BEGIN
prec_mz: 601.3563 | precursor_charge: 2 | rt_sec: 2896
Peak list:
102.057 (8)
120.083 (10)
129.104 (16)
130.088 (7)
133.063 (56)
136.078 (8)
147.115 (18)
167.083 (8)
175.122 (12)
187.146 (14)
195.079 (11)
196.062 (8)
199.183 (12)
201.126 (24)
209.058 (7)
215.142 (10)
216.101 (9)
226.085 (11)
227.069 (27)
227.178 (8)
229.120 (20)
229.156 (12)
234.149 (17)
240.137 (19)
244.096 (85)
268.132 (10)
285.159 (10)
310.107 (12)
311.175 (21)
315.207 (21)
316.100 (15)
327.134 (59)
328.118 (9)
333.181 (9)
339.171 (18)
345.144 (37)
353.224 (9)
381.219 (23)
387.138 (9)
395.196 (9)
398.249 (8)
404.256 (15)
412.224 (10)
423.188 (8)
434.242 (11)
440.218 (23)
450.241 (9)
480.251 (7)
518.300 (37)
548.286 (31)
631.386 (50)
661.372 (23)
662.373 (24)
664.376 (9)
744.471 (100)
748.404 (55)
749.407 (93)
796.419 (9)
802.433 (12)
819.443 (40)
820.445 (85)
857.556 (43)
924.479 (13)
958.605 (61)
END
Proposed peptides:
1. DQTILINGLSK 90%
Modifications: none
Formula: C52H92N14O18
Calculated mass: 1200.6714 Da
Error: +22.2 ppm
Matched intensity: 47%
Bonds covered: 8 of 10
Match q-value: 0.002
Identified fragments: 129.104 [y1-H2O]; 130.088 [y1-NH3]; 147.115 [y1]; 187.146 [internal TI-CO]; 199.183 [internal IL-CO]; 201.126 [internal LS]; 215.142 [internal TI]; 216.101 [a2]; 226.085 [b2-H2O]; 227.069 [b2-NH3]; 227.178 [internal IL]; 234.149 [y2]; 244.096 [b2]; 285.159 [internal ING]; 327.134 [b3-H2O]; 328.118 [b3-NH3]; 345.144 [b3]; 404.256 [y4]; 440.218 [b4-H2O]; 518.300 [y5]; 631.386 [y6]; 744.471 [y7]; 857.556 [y8]; 958.605 [y9]

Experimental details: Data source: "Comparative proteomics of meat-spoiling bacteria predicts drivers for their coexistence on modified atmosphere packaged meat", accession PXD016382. The protease used was trypsin. The instrument was Q Exactive HF-X, and the fragmentation method was HCD.